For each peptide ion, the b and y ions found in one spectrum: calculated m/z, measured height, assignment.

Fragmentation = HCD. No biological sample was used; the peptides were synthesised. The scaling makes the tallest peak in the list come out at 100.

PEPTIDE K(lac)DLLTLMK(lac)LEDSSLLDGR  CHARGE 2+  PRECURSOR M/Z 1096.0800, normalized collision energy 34
175.119(100) = y1
316.150(20) = b2
429.234(45) = b3
573.336(43) = y5
1618.824(23) = b13
1649.841(40) = y14
1960.020(24) = b16

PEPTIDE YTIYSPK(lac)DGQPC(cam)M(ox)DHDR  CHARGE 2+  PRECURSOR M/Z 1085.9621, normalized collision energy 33
175.119(43) = y1
265.118(74) = b2
290.146(12) = y2
378.202(42) = b3
427.205(100) = y3
542.232(16) = y4
628.298(13) = b5

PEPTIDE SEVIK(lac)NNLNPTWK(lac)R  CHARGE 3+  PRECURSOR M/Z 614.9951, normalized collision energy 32
175.119(50) = y1
217.082(98) = b2
316.150(30) = b3
375.235(18) = y2
380.211(17) = y5++
429.234(19) = b4
437.233(3) = y6++
485.764(1) = b8++
561.314(21) = y3
591.312(1) = b10++
629.350(1) = b5
662.362(11) = y4
743.393(5) = b6
759.415(100) = y5
764.418(2) = y11++
857.436(5) = b7
873.458(32) = y6
970.520(1) = b8
986.542(5) = y7
1100.585(2) = y8
1214.628(1) = y9
1414.744(1) = y10